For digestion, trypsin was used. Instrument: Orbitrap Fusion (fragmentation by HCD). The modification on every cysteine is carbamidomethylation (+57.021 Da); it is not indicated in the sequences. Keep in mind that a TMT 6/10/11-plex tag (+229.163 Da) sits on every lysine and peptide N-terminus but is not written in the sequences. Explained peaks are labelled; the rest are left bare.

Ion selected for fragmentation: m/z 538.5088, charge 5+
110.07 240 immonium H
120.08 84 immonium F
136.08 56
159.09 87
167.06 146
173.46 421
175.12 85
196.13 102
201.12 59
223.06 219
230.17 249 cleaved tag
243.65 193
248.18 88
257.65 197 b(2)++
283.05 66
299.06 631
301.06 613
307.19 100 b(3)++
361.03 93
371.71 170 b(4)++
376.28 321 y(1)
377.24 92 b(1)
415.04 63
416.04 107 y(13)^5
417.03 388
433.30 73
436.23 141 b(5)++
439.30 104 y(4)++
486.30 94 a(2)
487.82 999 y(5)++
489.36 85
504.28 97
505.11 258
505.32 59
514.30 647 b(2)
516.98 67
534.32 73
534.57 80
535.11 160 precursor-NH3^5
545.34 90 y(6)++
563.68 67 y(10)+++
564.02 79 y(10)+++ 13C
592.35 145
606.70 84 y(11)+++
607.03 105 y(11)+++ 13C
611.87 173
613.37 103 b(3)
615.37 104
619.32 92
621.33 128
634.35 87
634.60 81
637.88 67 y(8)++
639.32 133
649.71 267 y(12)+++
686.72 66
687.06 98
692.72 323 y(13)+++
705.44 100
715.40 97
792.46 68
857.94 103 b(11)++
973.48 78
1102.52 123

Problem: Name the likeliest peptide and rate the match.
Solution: FHVEEEGKGQDPSGKK, firm, 99%